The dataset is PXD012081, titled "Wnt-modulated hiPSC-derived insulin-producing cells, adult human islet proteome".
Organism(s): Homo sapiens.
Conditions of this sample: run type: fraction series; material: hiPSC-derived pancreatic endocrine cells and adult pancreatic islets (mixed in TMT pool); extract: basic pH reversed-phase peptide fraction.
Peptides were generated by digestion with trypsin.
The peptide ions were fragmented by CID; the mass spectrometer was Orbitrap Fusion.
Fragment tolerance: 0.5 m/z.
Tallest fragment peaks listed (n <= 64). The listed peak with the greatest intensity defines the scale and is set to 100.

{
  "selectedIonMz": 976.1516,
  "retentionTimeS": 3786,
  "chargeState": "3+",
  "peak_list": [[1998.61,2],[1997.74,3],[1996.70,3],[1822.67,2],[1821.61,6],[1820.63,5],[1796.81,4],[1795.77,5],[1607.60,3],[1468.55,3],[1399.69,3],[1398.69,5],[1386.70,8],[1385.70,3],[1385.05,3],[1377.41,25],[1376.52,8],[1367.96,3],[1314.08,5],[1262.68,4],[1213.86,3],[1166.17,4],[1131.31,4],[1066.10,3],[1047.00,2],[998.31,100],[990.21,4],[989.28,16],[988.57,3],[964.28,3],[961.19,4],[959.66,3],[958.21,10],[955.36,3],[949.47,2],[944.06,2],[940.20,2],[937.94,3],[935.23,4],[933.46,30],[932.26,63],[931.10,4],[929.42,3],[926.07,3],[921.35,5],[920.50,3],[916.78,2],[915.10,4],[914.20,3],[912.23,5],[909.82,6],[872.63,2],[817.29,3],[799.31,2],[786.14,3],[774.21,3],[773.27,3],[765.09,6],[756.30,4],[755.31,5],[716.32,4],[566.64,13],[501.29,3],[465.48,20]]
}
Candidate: [TMT6plex]-ASLSQTDGPPAGSPGQDSDLRQELDR
Confidence: high
Protein: Serine/threonine-protein kinase MRCK gamma (CDC42BPG, Q6DT37) | Protein positions: 468-493 | Species: Homo sapiens | Measured neutral mass: 2925.433 Da | Residues whose order the peaks leave open: A1-L3, S4-Q5, A11-S13, P14-D17, S18-D19, L20-E23, L24-D25
Identified fragments:
y19^2: 998.31
b7: 932.26
b7 13C: 933.46
y7^2: 465.48
b8: 989.28
y9^2: 566.64
b25^2: 1376.52
y13^2: 765.09
b17: 1795.77
b13: 1398.69
b17 13C: 1796.81
b23^2: 1262.68
b8 13C: 990.21
y9: 1131.31
b5: 716.32
b19: 1997.74
b6: 817.29
y7: 929.42
b3: 501.29
b13 13C: 1399.69
b19 13C: 1998.61
y16^2: 872.63